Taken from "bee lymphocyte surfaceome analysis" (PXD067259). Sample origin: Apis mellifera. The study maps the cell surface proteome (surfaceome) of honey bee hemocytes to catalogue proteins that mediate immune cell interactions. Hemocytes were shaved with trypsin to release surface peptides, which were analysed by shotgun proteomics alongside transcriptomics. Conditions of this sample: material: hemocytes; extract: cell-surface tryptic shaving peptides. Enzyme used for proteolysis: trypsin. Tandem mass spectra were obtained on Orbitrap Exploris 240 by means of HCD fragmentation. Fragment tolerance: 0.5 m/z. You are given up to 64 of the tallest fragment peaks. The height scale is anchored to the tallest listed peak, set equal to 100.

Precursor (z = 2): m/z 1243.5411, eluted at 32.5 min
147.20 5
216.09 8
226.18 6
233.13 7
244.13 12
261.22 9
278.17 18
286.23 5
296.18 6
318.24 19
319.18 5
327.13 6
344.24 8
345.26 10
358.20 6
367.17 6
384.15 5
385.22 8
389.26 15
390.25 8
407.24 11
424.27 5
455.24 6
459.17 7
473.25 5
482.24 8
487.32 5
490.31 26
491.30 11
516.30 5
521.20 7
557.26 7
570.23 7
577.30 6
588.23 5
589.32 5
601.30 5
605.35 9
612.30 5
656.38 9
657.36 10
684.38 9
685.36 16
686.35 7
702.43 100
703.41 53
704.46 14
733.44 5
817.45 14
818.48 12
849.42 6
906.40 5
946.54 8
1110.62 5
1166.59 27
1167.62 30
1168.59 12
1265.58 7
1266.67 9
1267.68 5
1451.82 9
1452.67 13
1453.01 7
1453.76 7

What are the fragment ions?
147.20 = y1, 244.13 = y2-NH3, 261.22 = y2, 278.17 = b2, 318.24 = y3, 389.26 = y4, 407.24 = b3, 473.25 = y5-NH3, 490.31 = y5, 491.30 = y5 iso1, 521.20 = b4, 588.23 = y6-NH3, 605.35 = y6, 684.38 = y7-H2O, 685.36 = y7-NH3, 686.35 = y7-NH3 iso1, 702.43 = y7, 703.41 = y7 iso1, 733.44 = b7-NH3, 817.45 = y8, 946.54 = y9, 1166.59 = y11, 1265.58 = y12, 1451.82 = y13

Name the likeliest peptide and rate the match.
YNENTGADGIWVGYEDPDTAGNK
Confidence in the match: near certain, 99%

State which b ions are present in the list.
b2, b3 and b4.

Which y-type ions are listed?
y1, y2, y3, y4, y5, y6, y7, y8, y9, y11, y12 and y13.

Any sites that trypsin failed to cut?
Missed sites: 0.

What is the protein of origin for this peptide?
Chitinase-like protein EN03 isoform X1 (LOC413324, A0A7M7IRR6), residues 381 to 403.